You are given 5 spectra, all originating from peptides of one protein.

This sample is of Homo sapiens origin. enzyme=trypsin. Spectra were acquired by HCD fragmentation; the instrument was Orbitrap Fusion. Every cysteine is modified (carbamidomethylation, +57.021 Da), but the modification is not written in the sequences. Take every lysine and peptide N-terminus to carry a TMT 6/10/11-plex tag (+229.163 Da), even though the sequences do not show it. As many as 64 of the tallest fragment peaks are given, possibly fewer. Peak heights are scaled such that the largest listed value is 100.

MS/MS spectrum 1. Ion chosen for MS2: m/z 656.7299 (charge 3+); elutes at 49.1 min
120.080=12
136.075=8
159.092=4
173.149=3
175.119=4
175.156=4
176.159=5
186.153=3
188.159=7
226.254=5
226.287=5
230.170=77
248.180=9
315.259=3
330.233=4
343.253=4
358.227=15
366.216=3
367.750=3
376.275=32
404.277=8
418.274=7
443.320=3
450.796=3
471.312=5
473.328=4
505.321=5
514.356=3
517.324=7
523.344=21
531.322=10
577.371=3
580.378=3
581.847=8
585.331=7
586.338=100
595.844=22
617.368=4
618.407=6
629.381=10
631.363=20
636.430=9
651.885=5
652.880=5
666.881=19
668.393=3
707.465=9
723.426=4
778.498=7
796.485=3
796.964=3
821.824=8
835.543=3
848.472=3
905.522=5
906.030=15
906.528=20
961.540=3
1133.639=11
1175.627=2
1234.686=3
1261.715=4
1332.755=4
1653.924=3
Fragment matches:
376.275 → y1
523.344 → y2
636.430 → y3
707.465 → y4
778.498 → y5
1133.639 → y8
1234.686 → y9
367.750 → b2++
835.543 → b3
418.274 → b3++
531.322 → b5++
595.844 → b6++
1261.715 → b7
631.363 → b7++
1332.755 → b8
666.881 → b8++
723.426 → b9++
796.964 → b10++
120.080 → Imm-F
230.170 → tag ion
Candidates, best first: {"FKTPEEAALFK": "99%"}

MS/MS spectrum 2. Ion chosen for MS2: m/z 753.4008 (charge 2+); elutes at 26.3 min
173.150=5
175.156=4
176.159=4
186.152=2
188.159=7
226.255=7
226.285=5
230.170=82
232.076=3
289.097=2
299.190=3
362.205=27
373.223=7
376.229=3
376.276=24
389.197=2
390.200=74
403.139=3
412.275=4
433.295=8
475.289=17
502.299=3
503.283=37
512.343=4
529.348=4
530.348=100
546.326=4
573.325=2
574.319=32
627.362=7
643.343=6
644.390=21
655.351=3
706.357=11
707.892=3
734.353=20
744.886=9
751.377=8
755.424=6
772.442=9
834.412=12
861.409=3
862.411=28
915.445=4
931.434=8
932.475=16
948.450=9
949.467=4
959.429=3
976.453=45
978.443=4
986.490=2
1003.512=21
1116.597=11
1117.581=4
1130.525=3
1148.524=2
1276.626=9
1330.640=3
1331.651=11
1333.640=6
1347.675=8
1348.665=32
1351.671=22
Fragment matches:
376.276 → y1
433.295 → y2
530.348 → y3
644.390 → y4
772.442 → y5
932.475 → y6
1003.512 → y7
1116.597 → y8
390.200 → b1
503.283 → b2
574.319 → b3
734.353 → b4
862.411 → b5
976.453 → b6
1130.525 → b8
627.362 → y4-NH3
755.424 → y5-NH3
915.445 → y6-NH3
986.490 → y7-NH3
959.429 → b6-NH3
362.205 → a1
475.289 → a2
546.326 → a3
706.357 → a4
834.412 → a5
948.450 → a6
744.886 → precursor-NH3++
232.076 → internal AC
289.097 → internal CQ
403.139 → internal CQN
230.170 → tag ion
Candidates, best first: {"CIACQNPGK": "99%"}

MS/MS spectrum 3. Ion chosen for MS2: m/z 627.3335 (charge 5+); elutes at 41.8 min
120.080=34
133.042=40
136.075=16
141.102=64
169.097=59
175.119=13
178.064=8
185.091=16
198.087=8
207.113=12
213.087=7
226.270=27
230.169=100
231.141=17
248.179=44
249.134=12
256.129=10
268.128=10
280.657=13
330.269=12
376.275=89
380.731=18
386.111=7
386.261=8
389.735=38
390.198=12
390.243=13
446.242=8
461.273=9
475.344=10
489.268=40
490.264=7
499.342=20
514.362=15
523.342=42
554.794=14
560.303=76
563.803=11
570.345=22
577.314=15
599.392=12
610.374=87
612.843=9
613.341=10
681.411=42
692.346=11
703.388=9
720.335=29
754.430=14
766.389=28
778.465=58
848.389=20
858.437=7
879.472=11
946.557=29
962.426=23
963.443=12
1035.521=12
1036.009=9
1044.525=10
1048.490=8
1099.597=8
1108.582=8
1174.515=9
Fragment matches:
376.275 → y1
523.342 → y2
610.374 → y3
681.411 → y4
778.465 → y5
389.735 → y5++
946.557 → y7
390.198 → b1
489.268 → b2
560.303 → b3
720.335 → b4
848.389 → b5
962.426 → b6
1174.515 → b8
766.389 → b9++
858.437 → b11++
380.731 → y5-H2O++
1036.009 → b15-NH3++
461.273 → a2
141.102 → internal PA-CO
169.097 → internal PA
185.091 → internal PS
213.087 → internal PD
256.129 → internal PAS
570.345 → internal PDK
754.430 → internal PDKPS
120.080 → Imm-F
133.042 → Imm-C(cam)
230.169 → tag ion
Candidates, best first: {"CVACQNPDKPSPSTSVPAPASFK": "99%"}

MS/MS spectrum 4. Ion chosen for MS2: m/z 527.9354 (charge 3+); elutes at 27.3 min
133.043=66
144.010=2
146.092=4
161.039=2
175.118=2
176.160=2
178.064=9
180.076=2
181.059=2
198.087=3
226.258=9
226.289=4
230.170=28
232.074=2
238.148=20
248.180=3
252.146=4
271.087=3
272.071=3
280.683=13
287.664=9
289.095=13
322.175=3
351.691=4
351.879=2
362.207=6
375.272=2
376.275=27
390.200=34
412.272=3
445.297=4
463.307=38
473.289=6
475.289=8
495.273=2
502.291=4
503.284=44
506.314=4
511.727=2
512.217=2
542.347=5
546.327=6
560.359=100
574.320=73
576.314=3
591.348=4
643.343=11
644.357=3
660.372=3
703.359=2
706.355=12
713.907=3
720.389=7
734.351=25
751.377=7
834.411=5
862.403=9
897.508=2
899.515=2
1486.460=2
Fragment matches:
376.275 → y1
463.307 → y2
560.359 → y3
280.683 → y3++
720.389 → y4
390.200 → b1
503.284 → b2
574.320 → b3
734.351 → b4
862.403 → b5
445.297 → y2-H2O
542.347 → y3-H2O
703.359 → y4-NH3
351.691 → y4-H2O++
362.207 → a1
475.289 → a2
546.327 → a3
706.355 → a4
834.411 → a5
232.074 → internal AC
289.095 → internal CQ
133.043 → Imm-C(cam)
230.170 → tag ion
Candidates, best first: {"CIACQCPSK": "99%"}

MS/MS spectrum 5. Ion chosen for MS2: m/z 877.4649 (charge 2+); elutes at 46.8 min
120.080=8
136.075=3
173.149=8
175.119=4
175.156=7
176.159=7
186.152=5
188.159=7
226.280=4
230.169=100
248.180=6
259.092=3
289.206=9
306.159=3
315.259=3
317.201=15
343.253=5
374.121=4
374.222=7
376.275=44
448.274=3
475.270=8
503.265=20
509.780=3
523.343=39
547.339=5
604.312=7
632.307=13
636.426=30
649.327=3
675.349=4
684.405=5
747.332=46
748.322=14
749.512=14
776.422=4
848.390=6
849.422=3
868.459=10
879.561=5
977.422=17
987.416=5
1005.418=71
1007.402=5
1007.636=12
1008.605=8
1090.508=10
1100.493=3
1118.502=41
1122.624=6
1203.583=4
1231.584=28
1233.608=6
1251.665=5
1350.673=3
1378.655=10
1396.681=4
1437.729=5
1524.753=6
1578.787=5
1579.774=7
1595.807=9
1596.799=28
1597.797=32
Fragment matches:
376.275 → y1
523.343 → y2
636.426 → y3
749.512 → y4
1122.624 → y7
1251.665 → y8
1437.729 → y10
317.201 → b1
374.222 → b2
503.265 → b3
632.307 → b4
747.332 → b5
1005.418 → b7
1118.502 → b8
1231.584 → b9
1378.655 → b10
987.416 → b7-H2O
1100.493 → b8-H2O
289.206 → a1
475.270 → a3
604.312 → a4
977.422 → a7
1090.508 → a8
1203.583 → a9
868.459 → precursor-H2O++
259.092 → internal EE
374.121 → internal EED
120.080 → Imm-F
230.169 → tag ion
Candidates, best first: {"SGEEDEEILFK": "99%"}

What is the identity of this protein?
E3 SUMO-protein ligase RanBP2 (RANBP2, P49792).